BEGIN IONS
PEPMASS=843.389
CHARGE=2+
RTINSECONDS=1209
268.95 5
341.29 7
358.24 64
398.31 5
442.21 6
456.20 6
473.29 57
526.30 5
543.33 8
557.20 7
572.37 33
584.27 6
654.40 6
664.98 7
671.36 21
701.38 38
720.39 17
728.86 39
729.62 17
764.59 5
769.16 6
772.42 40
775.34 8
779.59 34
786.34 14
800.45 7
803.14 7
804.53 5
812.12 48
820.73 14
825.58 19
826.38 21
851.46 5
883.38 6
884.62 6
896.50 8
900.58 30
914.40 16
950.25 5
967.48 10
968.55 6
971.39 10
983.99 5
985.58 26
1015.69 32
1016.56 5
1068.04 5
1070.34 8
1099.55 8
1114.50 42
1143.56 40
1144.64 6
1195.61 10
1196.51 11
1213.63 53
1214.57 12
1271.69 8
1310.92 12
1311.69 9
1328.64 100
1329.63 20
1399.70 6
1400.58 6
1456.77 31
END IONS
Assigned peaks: y4 473.29; y5 +V 572.37; y6 +E 701.38; y7 +A 772.42; y8 +Q 900.58; y9 +D 1015.69; y10 +Q 1143.56; y11 +Q 1271.69; y12 +G 1328.64; y12^2 664.98; y13 +A 1399.70; y14 +G 1456.77; y14^2 728.86; y15^2 +T 779.59; b6 543.33; b7 +Q 671.36; b8 +D 786.34; b9 +Q 914.40; b10 +A 985.58; b11 +E 1114.50; b12 +V 1213.63; y4-17 456.20; y8-17 883.38; b6-17 526.30; b7-17 654.40; b9-18 896.50; b10-18 967.48; b12-18 1195.61; b12-17 1196.51; y3 or b4 358.24; y9 13C 1016.56; y10 13C 1144.64; b12 13C 1214.57; y12 13C 1329.63; y13 13C 1400.58
Match: (cam)-ATGAGQQDQAEVDPNK 70%
Precursor neutral mass: 1684.763 Da

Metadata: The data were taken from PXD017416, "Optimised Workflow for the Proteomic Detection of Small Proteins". Taxon: Bacillus subtilis subsp. subtilis str. 168. Recorded for this sample: strain: 168 trp+; material: cells; extract: Lys-C digest; method: LTQ Orbitrap Elite, CID. Precursor fragmentation: CID. Fragment m/z values are accurate only to about 0.5.